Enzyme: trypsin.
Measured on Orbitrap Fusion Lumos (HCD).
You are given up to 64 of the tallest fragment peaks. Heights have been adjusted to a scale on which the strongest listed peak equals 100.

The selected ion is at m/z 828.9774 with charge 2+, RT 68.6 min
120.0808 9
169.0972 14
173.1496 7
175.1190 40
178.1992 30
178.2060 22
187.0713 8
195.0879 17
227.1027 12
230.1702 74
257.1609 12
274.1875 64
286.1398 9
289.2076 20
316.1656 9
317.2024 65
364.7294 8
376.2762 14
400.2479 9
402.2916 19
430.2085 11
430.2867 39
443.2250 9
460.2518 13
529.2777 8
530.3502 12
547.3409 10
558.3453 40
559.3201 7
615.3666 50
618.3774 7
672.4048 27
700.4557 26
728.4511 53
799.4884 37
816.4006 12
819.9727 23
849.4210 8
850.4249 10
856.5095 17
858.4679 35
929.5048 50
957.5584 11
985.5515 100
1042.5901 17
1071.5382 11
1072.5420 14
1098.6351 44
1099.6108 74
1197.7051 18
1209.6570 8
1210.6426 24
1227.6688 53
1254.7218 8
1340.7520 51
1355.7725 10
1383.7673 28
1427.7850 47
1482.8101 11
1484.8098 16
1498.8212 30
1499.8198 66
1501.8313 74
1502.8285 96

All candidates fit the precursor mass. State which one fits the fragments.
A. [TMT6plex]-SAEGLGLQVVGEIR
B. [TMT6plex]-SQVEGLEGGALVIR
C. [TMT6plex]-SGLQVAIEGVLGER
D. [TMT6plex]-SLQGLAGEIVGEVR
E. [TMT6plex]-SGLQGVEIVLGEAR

D; [TMT6plex]-SLQGLAGEIVGEVR.

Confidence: 99%
Ion assignments: y1 = 175.1190; int(GE) = 187.0713; cleaved tag = 230.1702; y2-NH3 = 257.1609; y2 = 274.1875; int(VGE) = 286.1398; a1 = 289.2076; b1 = 317.2024; a2 = 402.2916; b2 = 430.2867; y4-NH3 = 443.2250; y4 = 460.2518; a3 = 530.3502; b3 = 558.3453; y5 = 559.3201; b4 = 615.3666; y6 = 672.4048; a5 = 700.4557; b5 = 728.4511; b6 = 799.4884; parent-H2O++ = 819.9727; b7 = 856.5095; y8 = 858.4679; y9 = 929.5048; a8 = 957.5584; b8 = 985.5515; y10 = 1042.5901; b9 = 1098.6351; y11 = 1099.6108; b10 = 1197.7051; y12-H2O = 1209.6570; y12-NH3 = 1210.6426; y12 = 1227.6688; b11 = 1254.7218; y13 = 1340.7520; a12 = 1355.7725; b12 = 1383.7673